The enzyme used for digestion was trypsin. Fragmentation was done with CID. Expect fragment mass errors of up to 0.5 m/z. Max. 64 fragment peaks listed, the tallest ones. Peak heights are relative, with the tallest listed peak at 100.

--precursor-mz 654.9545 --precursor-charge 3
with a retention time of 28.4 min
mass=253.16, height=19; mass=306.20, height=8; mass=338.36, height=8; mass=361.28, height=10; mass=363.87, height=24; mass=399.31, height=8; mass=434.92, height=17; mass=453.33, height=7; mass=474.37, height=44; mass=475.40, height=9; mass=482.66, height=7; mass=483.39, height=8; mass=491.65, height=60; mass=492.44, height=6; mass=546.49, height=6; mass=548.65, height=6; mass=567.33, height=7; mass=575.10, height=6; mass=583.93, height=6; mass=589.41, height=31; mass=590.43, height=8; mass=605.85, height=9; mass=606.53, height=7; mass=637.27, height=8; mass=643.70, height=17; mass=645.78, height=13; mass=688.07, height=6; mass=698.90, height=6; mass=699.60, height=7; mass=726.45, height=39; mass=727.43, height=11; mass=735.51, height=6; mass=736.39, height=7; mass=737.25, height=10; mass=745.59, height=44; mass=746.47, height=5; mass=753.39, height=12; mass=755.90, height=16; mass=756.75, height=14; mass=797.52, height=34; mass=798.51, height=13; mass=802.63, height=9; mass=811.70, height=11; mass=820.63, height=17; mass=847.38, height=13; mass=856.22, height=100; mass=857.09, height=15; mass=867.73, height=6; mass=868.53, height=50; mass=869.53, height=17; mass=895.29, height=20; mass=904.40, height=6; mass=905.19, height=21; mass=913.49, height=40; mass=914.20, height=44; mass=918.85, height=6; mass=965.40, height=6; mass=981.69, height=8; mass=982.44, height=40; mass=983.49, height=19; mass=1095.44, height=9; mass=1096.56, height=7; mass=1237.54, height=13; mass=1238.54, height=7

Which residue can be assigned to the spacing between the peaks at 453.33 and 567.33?
The match is asparagine (N): gap 114.00, residue mass 114.04.

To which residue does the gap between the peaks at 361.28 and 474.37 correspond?
Difference 113.09, in line with leucine or isoleucine (L/I) (residue mass 113.08).

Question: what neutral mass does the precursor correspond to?
First m/z − 1.00728, then × 3: 1961.842 Da.

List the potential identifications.
HDAENGENDIAAHDIGER (very high)

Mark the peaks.
y3 at 361.28; y4 at 474.37; y5 at 589.41; y6 at 726.45; y6 2+ at 363.87; y7 at 797.52; y7 2+ at 399.31; y8 at 868.53; y8 2+ at 434.92; y9 at 981.69; y11 2+ at 605.85; y13 2+ at 698.90; y14 2+ at 755.90; y15 2+ at 820.63; y16 2+ at 856.22; y17 2+ at 913.49; b2 at 253.16; b4 at 453.33; b5 at 567.33; b7 at 753.39; b9 at 982.44; b10 at 1095.44; b11 2+ at 583.93; b12 at 1237.54; b13 2+ at 688.07; b14 2+ at 745.59; b17 2+ at 895.29; b3-H2O at 306.20; b9-NH3 at 965.40; y9 2+ or b9 2+ at 491.65; y4 M+1 at 475.40; y5 M+1 at 590.43; y6 M+1 at 727.43; y7 M+1 at 798.51; y8 M+1 at 869.53; b9 M+1 at 983.49; b12 M+1 at 1238.54

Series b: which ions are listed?
b2, b4, b5, b7, b9, b10, b11, b12, b13, b14 and b17.

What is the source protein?
Uncharacterized protein (A0A8W8M9W7), residues 93 to 110; it is shared, with other genes numbering 1.

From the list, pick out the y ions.
y3, y4, y5, y6, y7, y8, y9, y11, y13, y14, y15, y16 and y17.